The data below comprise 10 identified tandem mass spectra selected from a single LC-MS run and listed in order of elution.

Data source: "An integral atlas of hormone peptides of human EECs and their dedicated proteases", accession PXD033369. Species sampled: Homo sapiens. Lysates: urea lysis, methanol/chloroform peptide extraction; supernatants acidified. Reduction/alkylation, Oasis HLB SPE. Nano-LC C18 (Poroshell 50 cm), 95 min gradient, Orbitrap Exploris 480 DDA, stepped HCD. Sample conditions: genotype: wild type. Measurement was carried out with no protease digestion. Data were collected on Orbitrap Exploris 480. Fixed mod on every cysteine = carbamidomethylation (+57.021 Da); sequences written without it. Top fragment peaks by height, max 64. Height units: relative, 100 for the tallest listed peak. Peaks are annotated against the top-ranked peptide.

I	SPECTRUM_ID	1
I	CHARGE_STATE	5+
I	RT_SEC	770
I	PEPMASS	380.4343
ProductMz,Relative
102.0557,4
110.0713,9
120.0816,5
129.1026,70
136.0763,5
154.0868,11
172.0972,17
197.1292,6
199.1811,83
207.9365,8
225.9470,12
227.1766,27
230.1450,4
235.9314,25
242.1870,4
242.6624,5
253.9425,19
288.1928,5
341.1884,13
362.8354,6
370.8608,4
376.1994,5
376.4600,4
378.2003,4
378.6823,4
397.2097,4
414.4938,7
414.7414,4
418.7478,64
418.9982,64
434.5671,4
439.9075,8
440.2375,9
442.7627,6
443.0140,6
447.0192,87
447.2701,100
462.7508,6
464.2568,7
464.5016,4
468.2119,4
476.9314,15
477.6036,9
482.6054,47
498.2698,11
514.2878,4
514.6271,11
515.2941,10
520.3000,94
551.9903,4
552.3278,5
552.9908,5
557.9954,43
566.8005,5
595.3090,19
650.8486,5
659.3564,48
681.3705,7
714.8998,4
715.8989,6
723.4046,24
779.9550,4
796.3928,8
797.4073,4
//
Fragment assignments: y5 681.3705; y5^2+ 341.1884; y6 796.3928; y7^2+ 462.7508; y8^2+ 498.2698; y9^2+ 566.8005; y9^3+ 378.2003; y10^2+ 595.3090; y10^3+ 397.2097; y11^2+ 659.3564; y11^3+ 439.9075; y12^2+ 723.4046; y12^3+ 482.6054; y13^3+ 520.3000; y14^3+ 557.9954; b2 227.1766; y1-H2O 129.1026; y11-NH3^2+ 650.8486; a2 199.1811; internal-IK 242.1870; H immonium 110.0713; Y immonium 136.0763
Candidate sequences:
1) IIIIKKGHAKDSQRYK [99%]
Theoretical neutral mass: 1897.1262 Da
Backbone bonds with an ion: 10 of 15
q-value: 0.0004
Residues whose order the peaks leave open: S12-K16

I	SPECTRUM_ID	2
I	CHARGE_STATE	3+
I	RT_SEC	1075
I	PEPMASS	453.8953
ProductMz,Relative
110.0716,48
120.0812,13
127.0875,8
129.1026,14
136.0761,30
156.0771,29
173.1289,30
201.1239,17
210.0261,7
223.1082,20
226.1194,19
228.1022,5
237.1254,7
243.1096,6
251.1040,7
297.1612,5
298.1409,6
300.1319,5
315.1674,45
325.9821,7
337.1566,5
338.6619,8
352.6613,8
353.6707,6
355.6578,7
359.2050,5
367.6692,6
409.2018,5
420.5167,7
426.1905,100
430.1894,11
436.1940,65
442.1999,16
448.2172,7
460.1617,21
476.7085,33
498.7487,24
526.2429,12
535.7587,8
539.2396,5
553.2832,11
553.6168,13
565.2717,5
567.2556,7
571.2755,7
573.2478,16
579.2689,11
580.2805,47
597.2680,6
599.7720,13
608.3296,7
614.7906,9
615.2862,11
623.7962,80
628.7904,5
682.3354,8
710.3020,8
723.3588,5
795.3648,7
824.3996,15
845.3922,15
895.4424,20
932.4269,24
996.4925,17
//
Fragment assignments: y3 315.1674; y5 608.3296; y6 723.3588; y7 824.3996; y8 895.4424; y9 996.4925; y9^2+ 498.7487; y10^2+ 580.2805; y11^2+ 623.7962; b2 201.1239; y3-NH3 298.1409; y6-NH3^2+ 353.6707; y10-H2O^2+ 571.2755; y11-H2O^2+ 614.7906; y11-NH3^2+ 615.2862; a2 173.1289; internal-SY-CO 223.1082; internal-PQ 226.1194; internal-SY 251.1040; H immonium 110.0716; Y immonium 136.0761
Candidate sequences:
1) LSYTATDRHPQA [99%]
Theoretical neutral mass: 1358.6579 Da
Backbone bonds with an ion: 8 of 11
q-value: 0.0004
Residues whose order the peaks leave open: R8-H9, P10-A12

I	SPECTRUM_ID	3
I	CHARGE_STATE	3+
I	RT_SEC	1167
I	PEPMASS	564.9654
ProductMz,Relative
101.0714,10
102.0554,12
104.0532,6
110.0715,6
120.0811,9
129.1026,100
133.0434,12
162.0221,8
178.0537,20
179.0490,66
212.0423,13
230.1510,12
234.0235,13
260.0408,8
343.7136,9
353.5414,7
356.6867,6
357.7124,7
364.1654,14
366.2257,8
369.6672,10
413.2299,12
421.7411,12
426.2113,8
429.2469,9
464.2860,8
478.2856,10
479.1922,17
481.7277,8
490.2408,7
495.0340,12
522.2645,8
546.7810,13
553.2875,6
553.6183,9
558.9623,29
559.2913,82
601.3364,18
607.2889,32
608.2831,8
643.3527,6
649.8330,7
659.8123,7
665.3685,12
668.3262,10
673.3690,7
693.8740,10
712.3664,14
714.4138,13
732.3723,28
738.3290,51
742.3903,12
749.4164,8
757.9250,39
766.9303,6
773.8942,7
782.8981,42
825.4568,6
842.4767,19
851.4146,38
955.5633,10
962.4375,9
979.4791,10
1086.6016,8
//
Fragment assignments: y1 179.0490; y3 364.1654; y4 479.1922; y5 607.2889; y6 738.3290; y6^2+ 369.6672; y7 851.4146; y7^2+ 426.2113; y8 979.4791; y8^2+ 490.2408; y9^2+ 546.7810; y11^2+ 668.3262; y12^2+ 732.3723; y13^2+ 782.8981; y13^3+ 522.2645; b2 230.1510; b5 601.3364; b6 714.4138; b6^2+ 357.7124; b7 842.4767; b7^2+ 421.7411; b8 955.5633; b8^2+ 478.2856; b9 1086.6016; b11^2+ 665.3685; b12^2+ 693.8740; b13^2+ 757.9250; y8-NH3 962.4375; y8-NH3^2+ 481.7277; y11-NH3^2+ 659.8123; y13-H2O^2+ 773.8942; b7-NH3 825.4568; b7-NH3^2+ 413.2299; b13-NH3^2+ 749.4164; parent-H2O^3+ 558.9623; parent-NH3^3+ 559.2913; internal-KDGK 429.2469; Q immonium 101.0714; M immonium 104.0532; C(cam) immonium 133.0434
Candidate sequences:
1) KTKQDIQIMKDGKC [99%]
Theoretical neutral mass: 1691.8699 Da
Backbone bonds with an ion: 12 of 13
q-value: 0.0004
Residues whose order the peaks leave open: Q4-D5

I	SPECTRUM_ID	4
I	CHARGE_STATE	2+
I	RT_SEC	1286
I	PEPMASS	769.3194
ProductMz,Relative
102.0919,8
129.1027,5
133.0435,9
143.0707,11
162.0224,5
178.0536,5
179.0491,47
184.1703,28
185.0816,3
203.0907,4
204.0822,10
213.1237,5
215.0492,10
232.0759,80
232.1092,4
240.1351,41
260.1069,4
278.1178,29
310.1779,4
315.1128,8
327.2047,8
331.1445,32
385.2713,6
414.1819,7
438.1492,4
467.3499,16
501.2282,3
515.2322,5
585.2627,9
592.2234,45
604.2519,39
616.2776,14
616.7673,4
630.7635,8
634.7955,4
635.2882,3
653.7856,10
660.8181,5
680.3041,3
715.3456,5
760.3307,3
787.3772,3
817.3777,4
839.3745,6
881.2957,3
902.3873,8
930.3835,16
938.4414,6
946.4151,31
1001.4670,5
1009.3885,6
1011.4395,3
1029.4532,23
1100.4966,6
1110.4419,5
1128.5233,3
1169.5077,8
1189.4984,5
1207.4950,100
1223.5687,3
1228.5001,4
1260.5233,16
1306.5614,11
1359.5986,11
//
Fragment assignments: y1 179.0491; y2 278.1178; y3 438.1492; y5 592.2234; y7 881.2957; y8 1009.3885; y9 1110.4419; y10 1207.4950; y10^2+ 604.2519; y11 1306.5614; y11^2+ 653.7856; b2 232.0759; b3 331.1445; b7 817.3777; b8 946.4151; b10 1100.4966; b11 1260.5233; b11^2+ 630.7635; b12 1359.5986; b12^2+ 680.3041; y2-H2O 260.1069; a2 204.0822; internal-PGC 315.1128; internal-PTK 327.2047; internal-PGCV 414.1819; internal-KCEP 515.2322; internal-PTKCE 616.2776; C(cam) immonium 133.0435
Candidate sequences:
1) ACVPTKCEPGCVC [99%]
Theoretical neutral mass: 1536.6193 Da
Backbone bonds with an ion: 10 of 12
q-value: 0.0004
Residues whose order the peaks leave open: A1-C2, P9-G10

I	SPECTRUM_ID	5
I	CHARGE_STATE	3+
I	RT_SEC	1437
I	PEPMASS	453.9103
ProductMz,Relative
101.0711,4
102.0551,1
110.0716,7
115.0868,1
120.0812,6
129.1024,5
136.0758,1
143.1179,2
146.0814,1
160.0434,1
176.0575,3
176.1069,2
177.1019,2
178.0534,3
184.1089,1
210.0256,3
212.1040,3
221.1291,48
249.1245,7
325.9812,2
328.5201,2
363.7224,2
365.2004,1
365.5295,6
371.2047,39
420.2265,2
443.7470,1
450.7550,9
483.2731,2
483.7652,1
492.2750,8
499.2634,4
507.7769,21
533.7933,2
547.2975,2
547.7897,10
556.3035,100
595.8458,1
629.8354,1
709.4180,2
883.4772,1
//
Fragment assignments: y6^2+ 363.7224; y8^2+ 450.7550; y9^2+ 507.7769; y10^2+ 556.3035; y10^3+ 371.2047; y11^2+ 629.8354; y11^3+ 420.2265; b2 249.1245; y6-NH3 709.4180; y8-NH3 883.4772; y9-NH3^2+ 499.2634; y10-H2O^2+ 547.2975; y10-NH3^2+ 547.7897; a2 221.1291; internal-PN-CO 184.1089; internal-PN 212.1040; Q immonium 101.0711; F immonium 120.0812
Candidate sequences:
1) TFPNSSPGLRRQ [90%]
Theoretical neutral mass: 1358.7055 Da
Backbone bonds with an ion: 5 of 11
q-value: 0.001
Residues whose order the peaks leave open: P7-Q12

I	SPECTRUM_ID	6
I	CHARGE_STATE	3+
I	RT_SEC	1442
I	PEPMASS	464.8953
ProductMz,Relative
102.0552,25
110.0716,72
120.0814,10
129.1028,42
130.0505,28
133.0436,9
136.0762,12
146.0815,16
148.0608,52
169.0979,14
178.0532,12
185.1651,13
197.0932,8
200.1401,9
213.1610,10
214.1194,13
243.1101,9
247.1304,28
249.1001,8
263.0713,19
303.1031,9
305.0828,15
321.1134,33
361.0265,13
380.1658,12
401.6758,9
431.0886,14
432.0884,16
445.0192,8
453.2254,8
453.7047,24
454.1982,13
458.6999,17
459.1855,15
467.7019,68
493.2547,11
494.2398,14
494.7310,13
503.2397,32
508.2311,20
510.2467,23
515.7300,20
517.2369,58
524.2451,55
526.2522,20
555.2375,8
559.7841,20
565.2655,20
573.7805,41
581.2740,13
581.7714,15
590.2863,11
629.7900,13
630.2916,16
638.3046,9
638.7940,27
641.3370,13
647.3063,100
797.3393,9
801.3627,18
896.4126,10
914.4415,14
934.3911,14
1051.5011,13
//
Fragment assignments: y1 148.0608; y2 247.1304; y6 641.3370; y7 801.3627; y8 914.4415; y9 1051.5011; y9^2+ 526.2522; y10^2+ 590.2863; y11^2+ 647.3063; b2 214.1194; b8 896.4126; b9^2+ 517.2369; b10^2+ 573.7805; y1-H2O 130.0505; y10-H2O^2+ 581.2740; y10-NH3^2+ 581.7714; y11-H2O^2+ 638.3046; y11-NH3^2+ 638.7940; b2-NH3 197.0932; b9-H2O^2+ 508.2311; b10-NH3^2+ 565.2655; internal-LV-CO 185.1651; internal-LV 213.1610; internal-NQ 243.1101; internal-NQHL 493.2547; E immonium 102.0552; H immonium 110.0716; C(cam) immonium 133.0436
Candidate sequences:
1) VNQHLCGSHLVE [99%]
Theoretical neutral mass: 1391.6616 Da
Backbone bonds with an ion: 10 of 11
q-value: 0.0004
Residues whose order the peaks leave open: G7-S8

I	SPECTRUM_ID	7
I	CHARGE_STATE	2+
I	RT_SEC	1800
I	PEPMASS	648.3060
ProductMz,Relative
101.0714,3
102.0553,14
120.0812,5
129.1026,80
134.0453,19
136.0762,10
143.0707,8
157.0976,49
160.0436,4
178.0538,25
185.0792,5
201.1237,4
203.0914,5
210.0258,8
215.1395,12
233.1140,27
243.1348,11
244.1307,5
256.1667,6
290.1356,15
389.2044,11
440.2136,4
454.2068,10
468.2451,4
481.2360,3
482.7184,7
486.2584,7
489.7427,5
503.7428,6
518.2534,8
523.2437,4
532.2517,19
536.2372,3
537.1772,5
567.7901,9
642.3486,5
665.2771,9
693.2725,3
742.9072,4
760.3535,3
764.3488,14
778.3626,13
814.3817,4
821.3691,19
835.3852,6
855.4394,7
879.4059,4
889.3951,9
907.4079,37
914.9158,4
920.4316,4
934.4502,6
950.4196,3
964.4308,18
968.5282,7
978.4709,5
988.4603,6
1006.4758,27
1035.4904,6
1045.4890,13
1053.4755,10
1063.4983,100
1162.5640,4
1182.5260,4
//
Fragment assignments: y1 134.0453; y2 233.1140; y3 290.1356; y4 389.2044; y9 1053.4755; y10 1182.5260; b2 243.1348; b4 486.2584; b6 778.3626; b7 907.4079; b7^2+ 454.2068; b8 1006.4758; b8^2+ 503.7428; b9 1063.4983; b9^2+ 532.2517; b10 1162.5640; b4-H2O 468.2451; b6-H2O 760.3535; b7-H2O 889.3951; b8-H2O 988.4603; b9-H2O 1045.4890; b9-H2O^2+ 523.2437; a2 215.1395; internal-VG-CO 129.1026; internal-VG 157.0976; internal-KD 244.1307; internal-VGV 256.1667; internal-EKDY 536.2372; E immonium 102.0553; Y immonium 136.0762
Candidate sequences:
1) LEKDYEEVGVD [99%]
Theoretical neutral mass: 1294.5929 Da
Backbone bonds with an ion: 8 of 10
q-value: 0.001
Residues whose order the peaks leave open: K3-D4, Y5-E6

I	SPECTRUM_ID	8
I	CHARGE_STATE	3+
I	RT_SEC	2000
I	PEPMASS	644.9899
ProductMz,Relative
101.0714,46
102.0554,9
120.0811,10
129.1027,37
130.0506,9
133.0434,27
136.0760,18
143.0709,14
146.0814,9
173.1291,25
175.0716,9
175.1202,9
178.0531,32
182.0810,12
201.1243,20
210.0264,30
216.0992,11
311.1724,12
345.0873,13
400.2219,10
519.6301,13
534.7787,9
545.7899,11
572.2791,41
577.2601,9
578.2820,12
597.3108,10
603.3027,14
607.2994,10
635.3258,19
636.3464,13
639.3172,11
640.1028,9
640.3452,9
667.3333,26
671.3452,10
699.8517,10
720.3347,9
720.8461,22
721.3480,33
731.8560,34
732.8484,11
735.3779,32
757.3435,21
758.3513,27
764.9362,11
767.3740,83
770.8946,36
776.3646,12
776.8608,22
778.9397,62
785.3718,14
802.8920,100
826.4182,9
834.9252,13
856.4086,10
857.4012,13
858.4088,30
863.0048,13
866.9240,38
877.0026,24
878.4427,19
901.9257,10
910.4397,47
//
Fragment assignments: y1 175.1202; y8^2+ 545.7899; y9^2+ 603.3027; y10^2+ 667.3333; y11^2+ 731.8560; y12^2+ 767.3740; y13^2+ 802.8920; y14^2+ 866.9240; y14^3+ 578.2820; y15^2+ 910.4397; y15^3+ 607.2994; b2 201.1243; b4 400.2219; y11-CH4SO^2+ 699.8517; y12-CH4SO^2+ 735.3779; y13-CH4SO^2+ 770.8946; y14-CH4SO^2+ 834.9252; y14-NH3^2+ 858.4088; y15-CH4SO^2+ 878.4427; y15-NH3^2+ 901.9257; b3-H2O 311.1724; a2 173.1291; parent-NH3^3+ 639.3172; Q immonium 101.0714; E immonium 102.0554
Candidate sequences:
1) LSQAAEQDEM(+15.99)RLELQR [99%]
Theoretical neutral mass: 1931.9371 Da
Backbone bonds with an ion: 9 of 15
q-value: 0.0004
Residues whose order the peaks leave open: E9-Q15

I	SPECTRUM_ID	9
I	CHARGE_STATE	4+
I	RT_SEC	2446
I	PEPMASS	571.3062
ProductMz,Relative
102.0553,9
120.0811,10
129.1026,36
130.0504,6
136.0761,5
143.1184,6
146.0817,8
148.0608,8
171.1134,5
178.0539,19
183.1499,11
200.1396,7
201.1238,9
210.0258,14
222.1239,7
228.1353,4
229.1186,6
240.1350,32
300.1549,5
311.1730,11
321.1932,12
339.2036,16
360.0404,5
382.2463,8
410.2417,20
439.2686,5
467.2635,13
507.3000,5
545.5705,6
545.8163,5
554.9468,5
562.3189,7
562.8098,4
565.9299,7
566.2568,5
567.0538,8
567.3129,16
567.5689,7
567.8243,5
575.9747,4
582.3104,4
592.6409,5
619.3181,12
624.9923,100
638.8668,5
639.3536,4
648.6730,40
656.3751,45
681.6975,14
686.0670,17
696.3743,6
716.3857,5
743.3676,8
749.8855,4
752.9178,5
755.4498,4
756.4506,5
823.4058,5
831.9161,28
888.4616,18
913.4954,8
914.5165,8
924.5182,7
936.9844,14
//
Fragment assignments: y1 148.0608; y14^2+ 831.9161; y14^3+ 554.9468; y15^2+ 888.4616; y15^3+ 592.6409; y16^2+ 936.9844; y16^3+ 624.9923; y17^3+ 648.6730; y18^3+ 681.6975; b2 240.1350; b3 339.2036; b4 410.2417; y1-H2O 130.0504; y14-NH3^2+ 823.4058; b2-H2O 222.1239; b3-H2O 321.1932; a4 382.2463; parent-NH3^4+ 567.0538; internal-VA-CO 143.1184; internal-VA 171.1134; internal-VQ-CO 200.1396; internal-VQ 228.1353; internal-LGE 300.1549; E immonium 102.0553; F immonium 120.0811
Candidate sequences:
1) (-17.03)-QKVAPLGEEFREGARQKVQE [90%]
Theoretical neutral mass: 2281.1815 Da
Backbone bonds with an ion: 6 of 19
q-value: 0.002
Residues whose order the peaks leave open: Q1-K2, G7-Q19

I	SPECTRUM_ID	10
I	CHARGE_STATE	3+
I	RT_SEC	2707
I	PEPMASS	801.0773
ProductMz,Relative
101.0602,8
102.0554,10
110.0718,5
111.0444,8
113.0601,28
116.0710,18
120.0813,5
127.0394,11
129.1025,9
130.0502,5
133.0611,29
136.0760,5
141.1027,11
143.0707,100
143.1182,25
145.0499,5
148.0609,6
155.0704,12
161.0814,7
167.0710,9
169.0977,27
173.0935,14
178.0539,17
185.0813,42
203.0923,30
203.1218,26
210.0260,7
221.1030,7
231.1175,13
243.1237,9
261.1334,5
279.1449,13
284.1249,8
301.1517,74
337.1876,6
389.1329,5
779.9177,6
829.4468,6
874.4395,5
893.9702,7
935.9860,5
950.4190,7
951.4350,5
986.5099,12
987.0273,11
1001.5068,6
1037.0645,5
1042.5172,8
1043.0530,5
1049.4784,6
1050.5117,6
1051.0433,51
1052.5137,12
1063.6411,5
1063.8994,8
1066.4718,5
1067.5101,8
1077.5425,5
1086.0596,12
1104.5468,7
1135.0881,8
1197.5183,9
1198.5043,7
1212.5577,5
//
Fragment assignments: y1 133.0611; y3 301.1517; y19^2+ 1050.5117; y20^2+ 1086.0596; b2 231.1175; b8 874.4395; b10 1104.5468; b14^2+ 779.9177; b15^2+ 829.4468; b16^2+ 893.9702; b18^2+ 986.5099; b19^2+ 1051.0433; b21^2+ 1135.0881; y3-NH3 284.1249; y20-NH3^2+ 1077.5425; b19-NH3^2+ 1042.5172; a2 203.1218; E immonium 102.0554
Candidate sequences:
1) MVADTISRTEKQVVVEGQEPAN [90%]
Theoretical neutral mass: 2400.1955 Da
Backbone bonds with an ion: 10 of 21
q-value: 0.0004
Residues whose order the peaks leave open: M1-V2, D4-R8, T9-E10, K11-V14, G17-Q18, P20-A21